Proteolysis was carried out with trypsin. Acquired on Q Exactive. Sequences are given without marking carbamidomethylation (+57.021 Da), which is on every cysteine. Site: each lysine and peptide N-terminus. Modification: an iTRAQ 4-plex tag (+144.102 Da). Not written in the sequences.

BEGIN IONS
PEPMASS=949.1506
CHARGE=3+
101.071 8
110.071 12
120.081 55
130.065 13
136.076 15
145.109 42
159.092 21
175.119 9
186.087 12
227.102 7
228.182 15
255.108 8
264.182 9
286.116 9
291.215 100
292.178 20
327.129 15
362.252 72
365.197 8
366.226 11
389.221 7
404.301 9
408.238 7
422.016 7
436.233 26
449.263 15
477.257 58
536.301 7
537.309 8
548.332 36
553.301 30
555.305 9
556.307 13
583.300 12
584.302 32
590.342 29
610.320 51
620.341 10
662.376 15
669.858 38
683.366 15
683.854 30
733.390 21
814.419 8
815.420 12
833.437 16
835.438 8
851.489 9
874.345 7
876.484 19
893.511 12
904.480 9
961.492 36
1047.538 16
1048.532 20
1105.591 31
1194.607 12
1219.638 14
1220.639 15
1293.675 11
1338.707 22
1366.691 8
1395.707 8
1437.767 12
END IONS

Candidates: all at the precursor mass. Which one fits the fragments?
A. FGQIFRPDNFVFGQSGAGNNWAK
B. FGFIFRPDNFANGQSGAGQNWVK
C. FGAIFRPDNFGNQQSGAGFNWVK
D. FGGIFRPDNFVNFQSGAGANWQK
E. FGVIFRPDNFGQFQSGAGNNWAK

A: FGQIFRPDNFVFGQSGAGNNWAK. Number of matched b and y ions: 20 for A, 3 for B, 6 for C, 3 for D and 10 for E.

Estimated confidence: confident
Annotation:
291.215	y_1
362.252	y_2
548.332	y_3
662.376	y_4
833.437	y_6
904.480	y_7
961.492	y_8
1048.532	y_9
292.178	b_1
477.257	b_3
590.342	b_4
893.511	b_6
1105.591	b_8
553.301	b_8²⁺
1219.638	b_9
610.320	b_9²⁺
1366.691	b_10
683.854	b_10²⁺
733.390	b_11²⁺
835.438	b_13²⁺
876.484	b_6-NH3
264.182	a_1
449.263	a_3
1338.707	a_10
186.087	int GQ
286.116	int GNN
327.129	int PDN
389.221	int QIF
101.071	Imm-Q
120.081	Imm-F
159.092	Imm-W
145.109	cleaved tag
1220.639	b_9 13C